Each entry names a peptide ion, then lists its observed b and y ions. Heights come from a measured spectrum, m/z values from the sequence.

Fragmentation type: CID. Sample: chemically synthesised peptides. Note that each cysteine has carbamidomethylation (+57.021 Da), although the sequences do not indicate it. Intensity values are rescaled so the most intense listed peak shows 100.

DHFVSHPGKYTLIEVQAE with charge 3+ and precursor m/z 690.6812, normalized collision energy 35
200.584 1 b3++
219.098 9 y2+
250.119 1 b4++
253.093 10 b2+
347.156 7 y3+
362.164 1 b6++
400.162 10 b3+
439.201 3 b8++
446.225 6 y4+
499.230 7 b4+
503.249 6 b9++
575.267 37 y5+
586.262 15 b5+
597.324 14 y10++
625.835 6 y11++
635.304 5 b11++
674.361 32 y12++
723.321 16 b6+
742.891 2 y13++
748.388 37 b13++
786.407 10 y14++
801.435 7 y7+
812.910 43 b14++
820.374 4 b7+
835.941 7 y15++
862.444 70 b15++
877.395 16 b8+
902.483 4 y8+
909.475 41 y16++
926.473 100 b16++
961.992 60 b17++
1005.490 4 b9+
1065.546 1 y9+
1193.641 1 y10+
1250.663 1 y11+
1269.601 1 b11+
1347.715 1 y12+
1382.685 1 b12+
1484.774 1 y13+
1495.769 1 b13+

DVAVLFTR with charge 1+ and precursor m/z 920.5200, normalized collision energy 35
276.167 1 y2+
286.140 5 b3+
385.208 6 b4+
423.235 2 y3+
498.292 4 b5+
536.319 3 y4+
635.388 2 y5+
645.361 2 b6+
706.425 4 y6+
746.408 1 b7+
805.493 100 y7+

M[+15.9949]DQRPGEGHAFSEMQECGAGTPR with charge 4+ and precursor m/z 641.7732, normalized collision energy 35
187.113 1 y3++
251.143 1 y5++
263.070 1 b2+
272.172 15 y2+
274.118 1 b4++
279.653 1 y6++
351.155 5 b6++
359.669 12 y7++
365.826 1 b10+++
373.219 9 y3+
391.128 1 b3+
415.677 2 b7++
424.190 4 y8++
430.241 45 y4+
444.187 18 b8++
488.219 5 y9++
501.278 10 y5+
512.717 2 b9++
530.554 12 b14+++
547.229 2 b4+
548.235 2 b10++
553.740 3 y10++
558.299 45 y6+
573.240 18 b15+++
616.254 100 b16+++
618.261 10 y11++
621.930 22 y17+++
661.777 2 y12++
665.286 2 b12++
669.598 39 b17+++
688.605 26 b18+++
701.304 8 b6+
712.284 63 b19+++
718.330 45 y7+
725.322 8 y20+++
731.291 19 b20+++
735.311 3 y13++
764.974 35 b21+++
770.830 1 y14++
795.327 28 b14++
797.325 4 b22+++
806.350 5 y22+++
830.346 4 b7+
839.359 1 y15++
847.373 7 y8+
859.357 18 b15++
867.870 1 y16++
887.368 1 b8+
923.878 33 b16++
932.391 1 y17++
975.431 2 y9+
1003.893 8 b17++
1009.428 1 y19++
1024.427 1 b9+
1032.404 7 b18++
1067.922 1 b19++
1087.479 1 y20++
1095.464 1 b10+
1096.433 1 b20++
1106.472 1 y10+
1329.564 1 b12+
1458.607 1 b13+

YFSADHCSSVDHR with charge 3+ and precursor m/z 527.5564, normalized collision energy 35
156.593 1 y2++
175.119 1 y1+
214.106 1 y3++
263.640 1 y4++
307.156 1 y5++
311.139 16 b2+
312.178 24 y2+
350.672 1 y6++
361.151 1 b6++
398.171 2 b3+
427.205 4 y3+
430.688 3 y7++
441.166 1 b7++
469.208 1 b4+
484.682 1 b8++
499.217 9 y8++
556.731 3 y9++
577.732 1 b10++
584.235 1 b5+
592.249 9 y10++
613.305 2 y5+
635.765 100 y11++
700.337 6 y6+
703.775 1 b12++
709.299 20 y12++
721.294 1 b6+
860.368 1 y7+
881.325 1 b7+
968.357 1 b8+
997.427 1 y8+
1055.389 1 b9+
1112.454 1 y9+
1154.457 1 b10+
1269.484 1 b11+
1270.523 1 y11+

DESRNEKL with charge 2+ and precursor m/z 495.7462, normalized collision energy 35
245.077 64 b2+
252.145 2 y4++
260.197 8 y2+
330.195 1 y5++
332.109 21 b3+
366.151 5 b6++
373.711 38 y6++
389.239 100 y3+
430.199 84 b7++
438.233 59 y7++
488.210 19 b4+
503.282 1 y4+
602.253 9 b5+
659.383 6 y5+
731.295 11 b6+
746.416 49 y6+
859.390 37 b7+
875.458 1 y7+

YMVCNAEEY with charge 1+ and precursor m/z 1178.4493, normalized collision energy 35
394.180 2 b3+
440.166 2 y3+
511.203 2 y4+
554.210 5 b4+
625.246 6 y5+
668.253 12 b5+
739.290 33 b6+
785.277 26 y6+
868.333 42 b7+
884.345 20 y7+
997.375 100 b8+
1015.386 3 y8+

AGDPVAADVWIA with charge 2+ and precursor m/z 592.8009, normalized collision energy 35
203.139 6 y2+
244.093 6 b3+
341.146 1 b4+
389.218 17 y3+
440.214 35 b5+
488.287 18 y4+
511.251 30 b6+
582.288 100 b7+
603.314 36 y5+
674.351 18 y6+
697.315 15 b8+
745.388 34 y7+
796.384 45 b9+
844.456 3 y8+
941.509 13 y9+
982.463 59 b10+
1056.536 12 y10+
1095.547 1 b11+
1113.557 1 y11+

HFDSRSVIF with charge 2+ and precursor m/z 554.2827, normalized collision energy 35
166.086 8 y1+
244.100 1 b4++
279.170 3 y2+
285.135 12 b2+
311.190 2 y5++
322.151 2 b5++
378.239 1 y3+
400.162 3 b3+
412.219 1 y7++
415.201 21 b7++
465.271 6 y4+
471.743 100 b8++
485.753 1 y8++
621.372 1 y5+
643.295 3 b5+
708.404 8 y6+
730.327 2 b6+
823.431 22 y7+
829.395 7 b7+
942.479 15 b8+
970.499 12 y8+